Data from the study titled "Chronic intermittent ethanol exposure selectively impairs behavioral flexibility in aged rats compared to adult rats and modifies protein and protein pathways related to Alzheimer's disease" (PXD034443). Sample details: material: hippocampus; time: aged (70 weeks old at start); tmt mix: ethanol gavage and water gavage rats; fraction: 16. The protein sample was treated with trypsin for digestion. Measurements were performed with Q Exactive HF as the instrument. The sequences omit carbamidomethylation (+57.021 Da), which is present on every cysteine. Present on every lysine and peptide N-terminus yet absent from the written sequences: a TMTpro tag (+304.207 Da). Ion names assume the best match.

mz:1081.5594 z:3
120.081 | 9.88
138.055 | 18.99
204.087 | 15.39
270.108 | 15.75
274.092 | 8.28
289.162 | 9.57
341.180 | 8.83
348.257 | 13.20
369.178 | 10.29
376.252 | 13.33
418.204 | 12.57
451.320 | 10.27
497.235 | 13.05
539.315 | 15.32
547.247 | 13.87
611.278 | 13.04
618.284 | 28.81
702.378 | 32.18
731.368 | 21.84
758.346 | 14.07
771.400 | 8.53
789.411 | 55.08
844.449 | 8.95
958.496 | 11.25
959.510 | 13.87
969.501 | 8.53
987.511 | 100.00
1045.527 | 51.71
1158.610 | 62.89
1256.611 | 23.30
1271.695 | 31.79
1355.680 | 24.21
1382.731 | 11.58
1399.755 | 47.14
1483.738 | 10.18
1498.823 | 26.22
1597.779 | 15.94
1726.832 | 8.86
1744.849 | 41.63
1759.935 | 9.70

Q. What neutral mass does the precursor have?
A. 3241.656 Da, where the mass equals 3 times (m/z − 1.00728).

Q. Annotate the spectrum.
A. {"y2 +NR": 289.16, "y3 +E": 418.20, "y4 +E": 547.25, "y5 +A": 618.28, "y6 +L": 731.37, "y7 +L": 844.45, "y8 +N": 958.50, "y9 +S": 1045.53, "y10 +I": 1158.61, "y11 +I": 1271.70, "y12 +Q": 1399.76, "y13 +V": 1498.82, "y15 +NF": 1759.94, "b1 +A": 376.25, "b2 +Y": 539.32, "b3 +Y": 702.38, "b4 +S": 789.41, "b6 +PT": 987.51, "b9 +PGD": 1256.61, "b10 +V": 1355.68, "b11 +Q": 1483.74, "b12 +N": 1597.78, "b13 +F": 1744.85, "y12-17": 1382.73, "b4-18": 771.40, "b6-18": 969.50, "b13-18": 1726.83, "a1": 348.26, "a6": 959.51, "int(PGD)": 270.11, "int(PGDV)": 369.18, "int(PGDVQ)": 497.24, "int(PGDVQN)": 611.28, "immonium F": 120.08}

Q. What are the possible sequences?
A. AYYSPTPGDVQNFVQIISNLLAEENR 0.99

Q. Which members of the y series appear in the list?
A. y2, y3, y4, y5, y6, y7, y8, y9, y10, y11, y12, y13 and y15.

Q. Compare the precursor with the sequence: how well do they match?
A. A theoretical m/z of 1081.5599 puts the error at -0.5 ppm.

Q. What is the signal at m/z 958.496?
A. mz=958.496; ion=y8; description=the last 8 residues (NLLAEENR), charge 1+

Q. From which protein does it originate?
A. Adhesion G protein-coupled receptor B1 (Adgrb1, C0HL12), residues 696 to 721.